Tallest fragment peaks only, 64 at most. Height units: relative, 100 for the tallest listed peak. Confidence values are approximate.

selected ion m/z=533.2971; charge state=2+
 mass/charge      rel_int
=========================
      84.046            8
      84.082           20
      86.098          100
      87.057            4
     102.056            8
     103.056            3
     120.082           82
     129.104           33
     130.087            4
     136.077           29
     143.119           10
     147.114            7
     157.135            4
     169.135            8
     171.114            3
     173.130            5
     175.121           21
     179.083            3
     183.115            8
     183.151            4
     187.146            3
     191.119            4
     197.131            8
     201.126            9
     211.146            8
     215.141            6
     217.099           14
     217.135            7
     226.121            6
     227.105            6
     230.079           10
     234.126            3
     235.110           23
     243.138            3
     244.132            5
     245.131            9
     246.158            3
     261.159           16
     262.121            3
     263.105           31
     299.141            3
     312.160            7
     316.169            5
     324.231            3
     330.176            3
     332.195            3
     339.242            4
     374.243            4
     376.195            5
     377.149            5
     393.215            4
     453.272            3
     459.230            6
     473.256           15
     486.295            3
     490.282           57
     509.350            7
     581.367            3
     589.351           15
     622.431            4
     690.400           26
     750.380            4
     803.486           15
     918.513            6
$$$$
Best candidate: (ac)-YGITSILEK
Chance of being right: 99%
Other candidates: -
Modified residues: acetylation on the N-terminus | Backbone bonds with an ion: 4 of 8 | Order not shown by the fragments: Y1-G2, S5-E8
Fragment assignments:
86.098: immonium L/I
129.104: y1-18
263.105: b2
136.077: immonium Y
690.400: y6
235.110: a2
84.082: immonium K-17
803.486: y7
589.351: y5
102.056: immonium E
84.046: immonium E-18
147.114: y1
459.230: b4-18
376.195: b3
130.087: y1-17

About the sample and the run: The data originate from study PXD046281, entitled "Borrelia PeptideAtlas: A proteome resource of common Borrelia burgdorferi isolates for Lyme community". The material is from Borreliella burgdorferi. Sample conditions: strain: B31; time: stationary phase; method: Q Exactive.